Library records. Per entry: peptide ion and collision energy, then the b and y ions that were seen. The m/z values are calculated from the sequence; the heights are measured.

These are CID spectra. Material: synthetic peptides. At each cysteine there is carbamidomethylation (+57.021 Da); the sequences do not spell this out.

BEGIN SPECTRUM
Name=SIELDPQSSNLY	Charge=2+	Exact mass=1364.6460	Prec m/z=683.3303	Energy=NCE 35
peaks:
295.165=426 "y2"
330.166=1277 "b3"
443.250=1916 "b4"
496.240=638 "y4"
558.277=8296 "b5"
583.272=3192 "y5"
655.330=1703 "b6"
711.331=426 "y6"
783.388=2553 "b7"
808.384=10000 "y7"
870.420=851 "b8"
923.411=2553 "y8"
957.452=426 "b9"
1036.495=426 "y9"
1071.495=851 "b10"
1184.579=2340 "b11"
END SPECTRUM

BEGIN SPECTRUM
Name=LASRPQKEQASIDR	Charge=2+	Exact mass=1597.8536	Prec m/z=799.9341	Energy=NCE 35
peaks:
428.262=2206 "b4"
490.262=294 "y4"
555.307=147 "b10++"
561.299=441 "y5"
586.307=441 "y10++"
653.373=883 "b6"
655.365=588 "b12++"
664.357=441 "y11++"
689.358=2206 "y6"
707.873=735 "y12++"
712.878=588 "b13++"
743.392=294 "y13++"
781.468=2500 "b7"
818.400=588 "y7"
910.510=2206 "b8"
946.495=883 "y8"
1038.569=588 "b9"
1074.554=147 "y9"
1109.606=588 "b10"
1171.607=5293 "y10"
1196.638=147 "b11"
1309.722=147 "b12"
1327.708=294 "y11"
1424.749=10000 "b13"
END SPECTRUM

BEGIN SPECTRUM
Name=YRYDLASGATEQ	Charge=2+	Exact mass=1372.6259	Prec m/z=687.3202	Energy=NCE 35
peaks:
276.119=500 "y2"
320.172=750 "b2"
377.167=2500 "y3"
391.695=500 "b6++"
448.204=750 "y4"
483.235=1250 "b3"
499.241=500 "b9++"
505.225=1750 "y5"
549.764=1250 "b10++"
592.257=6001 "y6"
598.262=3999 "b4"
605.789=8999 "y11++"
614.286=8501 "b11++"
663.294=4751 "y7"
711.346=5000 "b5"
776.378=1000 "y8"
782.383=10000 "b6"
869.415=5000 "b7"
891.405=500 "y9"
926.437=1500 "b8"
997.474=10000 "b9"
1054.469=2000 "y10"
1098.521=5752 "b10"
1227.564=8252 "b11"
END SPECTRUM

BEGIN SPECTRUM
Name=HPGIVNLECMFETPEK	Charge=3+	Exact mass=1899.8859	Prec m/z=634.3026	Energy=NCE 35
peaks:
235.119=300 "b2"
276.155=100 "y2"
366.214=800 "b7++"
373.208=3000 "y3"
375.687=700 "y6++"
405.224=300 "b4"
430.735=2200 "b8++"
441.207=800 "y7++"
474.256=4800 "y4"
504.293=600 "b5"
510.750=1801 "b9++"
521.223=2800 "y8++"
576.270=6802 "b10++"
585.744=800 "y9++"
603.298=3301 "y5"
618.336=1700 "b6"
649.805=3701 "b11++"
699.307=200 "y11++"
714.326=10000 "b12++"
731.420=1600 "b7"
748.842=100 "y12++"
750.367=5898 "y6"
764.850=7598 "b13++"
813.376=100 "b14++"
860.462=2300 "b8"
877.897=2600 "b15++"
881.407=2300 "y7"
882.421=800 "y15++"
1020.493=1100 "b9"
1041.438=2700 "y8"
1151.534=600 "b10"
1170.481=200 "y9"
END SPECTRUM